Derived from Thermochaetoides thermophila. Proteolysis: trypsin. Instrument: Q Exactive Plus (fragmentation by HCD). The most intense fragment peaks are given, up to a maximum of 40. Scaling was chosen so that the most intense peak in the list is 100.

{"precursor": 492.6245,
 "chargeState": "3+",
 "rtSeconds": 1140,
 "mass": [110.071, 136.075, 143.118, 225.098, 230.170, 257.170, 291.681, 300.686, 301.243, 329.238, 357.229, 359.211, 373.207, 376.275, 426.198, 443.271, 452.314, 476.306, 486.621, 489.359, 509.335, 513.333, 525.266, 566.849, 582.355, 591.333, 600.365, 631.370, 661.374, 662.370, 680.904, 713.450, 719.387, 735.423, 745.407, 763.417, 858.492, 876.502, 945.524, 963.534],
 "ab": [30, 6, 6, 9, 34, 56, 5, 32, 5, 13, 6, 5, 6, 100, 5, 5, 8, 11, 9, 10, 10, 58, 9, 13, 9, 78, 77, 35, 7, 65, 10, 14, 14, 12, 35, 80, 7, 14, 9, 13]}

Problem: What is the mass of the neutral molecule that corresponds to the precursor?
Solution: It is 1474.852 Da, since (m/z − 1.00728) × 3 gives that value.

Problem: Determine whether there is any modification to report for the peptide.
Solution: Yes, it is modified: a TMT 6/10/11-plex tag on the N-terminus and a TMT 6/10/11-plex tag on K9.

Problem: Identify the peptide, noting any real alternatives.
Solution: [TMT6plex]-VFDATLSHK[TMT6plex] - secure

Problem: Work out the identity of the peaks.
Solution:
376.275 → y1
513.333 → y2
257.170 → y2 2+
600.365 → y3
300.686 → y3 2+
713.450 → y4
357.229 → y4 2+
443.271 → y6 2+
329.238 → b1
476.306 → b2
591.333 → b3
662.370 → b4
763.417 → b5
876.502 → b6
963.534 → b7
582.355 → y3-H2O
291.681 → y3-H2O 2+
745.407 → b5-H2O
858.492 → b6-H2O
945.524 → b7-H2O
301.243 → a1
735.423 → a5
486.621 → prec-H2O 3+
225.098 → internal-SH
373.207 → internal-ATLS
110.071 → immonium H
230.170 → tag ion

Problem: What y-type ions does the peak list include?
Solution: y1, y2, y3, y4 and y6.

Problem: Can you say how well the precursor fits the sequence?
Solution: We calculate m/z 492.6256, so the error is -2.2 ppm.